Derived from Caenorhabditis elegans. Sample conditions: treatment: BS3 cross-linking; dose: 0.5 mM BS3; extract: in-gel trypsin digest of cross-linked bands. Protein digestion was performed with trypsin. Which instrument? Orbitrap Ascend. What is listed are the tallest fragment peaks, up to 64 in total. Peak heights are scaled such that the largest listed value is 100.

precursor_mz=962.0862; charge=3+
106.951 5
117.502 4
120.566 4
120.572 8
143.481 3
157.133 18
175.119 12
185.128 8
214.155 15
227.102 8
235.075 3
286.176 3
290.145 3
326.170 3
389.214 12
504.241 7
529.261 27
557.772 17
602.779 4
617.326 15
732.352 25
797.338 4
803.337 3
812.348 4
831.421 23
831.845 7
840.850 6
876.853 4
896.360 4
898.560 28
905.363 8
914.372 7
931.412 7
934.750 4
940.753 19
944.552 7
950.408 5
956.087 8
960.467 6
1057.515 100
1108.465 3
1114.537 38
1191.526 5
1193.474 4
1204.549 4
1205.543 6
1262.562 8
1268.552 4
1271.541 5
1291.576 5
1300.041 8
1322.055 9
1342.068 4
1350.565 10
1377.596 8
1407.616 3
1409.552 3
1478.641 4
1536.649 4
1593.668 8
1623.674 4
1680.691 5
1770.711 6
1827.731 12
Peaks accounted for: y1 175.119; y2 290.145; y3 389.214; y4 504.241; y5 617.326; y6 732.352; y7 831.421; y8 960.467; y9 1057.515; y9^2+ 529.261; y10 1204.549; y10^2+ 602.779; y11 1291.576; y22^2+ 1300.041; y23^2+ 1350.565; b2 185.128; b3 286.176; b8 931.412; b10 1191.526; b11 1262.562; b12 1377.596; b13 1478.641; b14 1593.668; b14^2+ 797.338; b15 1680.691; b15^2+ 840.850; b16 1827.731; b16^2+ 914.372; y14-NH3^2+ 803.337; b15-H2O^2+ 831.845; b16-H2O^2+ 905.363; a2 157.133; precursor-CH4SO^3+ 940.753; precursor-H2O^3+ 956.087; int. PE 227.102; int. SM[+15.9949] 235.075; int. PEV 326.170; y10 iso1 1205.543
Possible identities: {"ALTSDDD[+57.0215]RPYADTDSM[+15.9949]PEVDLDVDR": "25%", "ALTSD[+57.0215]DDRPYADTDSM[+15.9949]PEVDLDVDR": "25%", "ALTSDD[+57.0215]DRPYADTDSM[+15.9949]PEVDLDVDR": "25%", "another sequence or form": "25%"}
Positional isomers that this scan does not fully resolve.
Neutral mass: 2883.237 Da